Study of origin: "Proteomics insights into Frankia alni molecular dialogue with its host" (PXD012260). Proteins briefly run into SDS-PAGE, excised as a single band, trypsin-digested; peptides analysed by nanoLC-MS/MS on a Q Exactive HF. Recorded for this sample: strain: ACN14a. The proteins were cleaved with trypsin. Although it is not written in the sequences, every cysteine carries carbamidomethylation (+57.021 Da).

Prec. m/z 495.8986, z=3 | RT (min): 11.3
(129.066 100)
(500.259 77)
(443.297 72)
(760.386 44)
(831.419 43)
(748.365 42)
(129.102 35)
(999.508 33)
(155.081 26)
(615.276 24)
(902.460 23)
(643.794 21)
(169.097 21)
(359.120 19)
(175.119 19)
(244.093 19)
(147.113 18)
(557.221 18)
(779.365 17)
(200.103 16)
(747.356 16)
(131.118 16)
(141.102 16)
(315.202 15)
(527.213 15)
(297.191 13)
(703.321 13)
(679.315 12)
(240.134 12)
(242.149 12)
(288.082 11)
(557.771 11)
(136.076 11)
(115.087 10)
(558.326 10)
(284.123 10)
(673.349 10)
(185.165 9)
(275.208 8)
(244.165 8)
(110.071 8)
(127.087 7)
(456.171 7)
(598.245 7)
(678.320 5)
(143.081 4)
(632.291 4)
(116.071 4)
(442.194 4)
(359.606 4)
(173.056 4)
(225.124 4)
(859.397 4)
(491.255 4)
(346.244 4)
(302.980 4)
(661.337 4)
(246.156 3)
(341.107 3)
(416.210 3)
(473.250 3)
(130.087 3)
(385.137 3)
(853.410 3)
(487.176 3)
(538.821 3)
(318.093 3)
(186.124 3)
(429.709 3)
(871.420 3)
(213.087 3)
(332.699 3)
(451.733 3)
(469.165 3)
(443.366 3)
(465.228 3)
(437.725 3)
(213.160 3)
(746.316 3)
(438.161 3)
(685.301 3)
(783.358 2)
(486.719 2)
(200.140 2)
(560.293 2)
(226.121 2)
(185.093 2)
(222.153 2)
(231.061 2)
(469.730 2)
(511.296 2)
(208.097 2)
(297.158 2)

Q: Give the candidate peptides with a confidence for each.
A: GAAGDDPAASDDPAKK
P(correct): 0.99

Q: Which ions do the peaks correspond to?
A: 129.066 [b2] | 500.259 [y10²⁺] | 443.297 [y4] | 760.386 [y7] | 831.419 [y8] | 129.102 [y1-H2O] | 999.508 [y10] | 902.460 [y9] | 643.794 [y13²⁺] | 169.097 [internal PA] | 359.120 [internal AGDD] | 244.093 [internal AGD] | 147.113 [y1] | 557.221 [internal PAASDD] | 200.103 [b3] | 141.102 [internal PA-CO] | 297.191 [internal PAK] | 679.315 [y14²⁺] | 240.134 [internal PAA] | 288.082 [internal GDD] | 557.771 [y11²⁺] | 115.087 [internal AA-CO] | 558.326 [y5] | 284.123 [internal DPA] | 673.349 [y6] | 275.208 [y2] | 143.081 [internal AA] | 442.194 [internal PAASD] | 173.056 [internal GD] | 491.255 [y10-H2O²⁺] | 346.244 [y3] | 416.210 [y8²⁺] | 130.087 [y1-NH3] | 385.137 [internal GDDP] | 487.176 [b6] | 318.093 [internal SDD] | 213.087 [internal DP] | 451.733 [y9²⁺] | 469.165 [b6-H2O] | 200.140 [internal AK] | 185.093 [internal DP-CO] | 222.153 [y4²⁺] | 231.061 [internal DD]

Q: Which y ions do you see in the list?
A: y1, y2, y3, y4, y5, y6, y7, y8, y9, y10, y11, y13 and y14.

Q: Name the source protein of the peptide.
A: Isoamylase (iam, Q0RNW9), residues 621 to 636.

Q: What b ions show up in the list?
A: b2, b3 and b6.